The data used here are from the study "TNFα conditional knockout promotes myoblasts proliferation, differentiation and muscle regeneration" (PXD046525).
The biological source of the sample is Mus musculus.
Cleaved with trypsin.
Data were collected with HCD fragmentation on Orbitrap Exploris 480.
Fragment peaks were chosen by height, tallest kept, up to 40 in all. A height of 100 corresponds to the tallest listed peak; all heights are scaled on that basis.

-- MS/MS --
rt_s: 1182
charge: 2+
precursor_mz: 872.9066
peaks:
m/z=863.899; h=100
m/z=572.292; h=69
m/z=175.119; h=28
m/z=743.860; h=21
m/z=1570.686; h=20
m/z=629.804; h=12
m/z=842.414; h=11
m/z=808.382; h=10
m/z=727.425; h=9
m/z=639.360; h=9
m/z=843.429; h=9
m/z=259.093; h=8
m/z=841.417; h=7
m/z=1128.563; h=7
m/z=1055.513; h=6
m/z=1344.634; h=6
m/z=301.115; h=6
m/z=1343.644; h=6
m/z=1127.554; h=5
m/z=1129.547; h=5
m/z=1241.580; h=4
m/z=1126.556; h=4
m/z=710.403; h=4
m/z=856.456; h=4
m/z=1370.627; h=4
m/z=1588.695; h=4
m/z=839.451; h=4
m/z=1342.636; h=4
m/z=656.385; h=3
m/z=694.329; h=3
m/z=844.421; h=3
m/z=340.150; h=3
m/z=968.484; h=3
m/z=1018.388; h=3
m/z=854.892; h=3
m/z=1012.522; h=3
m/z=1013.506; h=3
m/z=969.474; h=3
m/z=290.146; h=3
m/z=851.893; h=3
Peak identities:
175.119  y(1)
290.146  y(2)
656.385  y(5)
727.425  y(6)
856.456  y(7)
572.292  y(10)^2+
629.804  y(11)^2+
694.329  y(12)^2+
743.860  y(13)^2+
808.382  y(14)^2+
259.093  b(2)
1018.388  b(9)
1570.686  b(14)
639.360  y(5)-NH3
710.403  y(6)-NH3
968.484  y(8)-NH3
1055.513  y(9)-NH3
1126.556  y(10)-NH3
1241.580  y(11)-NH3
1370.627  y(12)-NH3
340.150  b(3)-H2O
863.899  parent-H2O^2+
1127.554  y(10)-NH3 M+1
1128.563  y(10)-NH3 M+2
First choice: EEVEDASEEAPLRDR (near certain)
Modified residues: none
Formula: C70H113N21O31
Precursor error: +4.3 ppm
Explained intensity: 81%
Bonds covered: 10 of 14
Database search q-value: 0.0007
Species: Mus musculus
Precursor neutral mass: 1743.799 Da
Residues the ladder does not order: A6-E8, P11-R13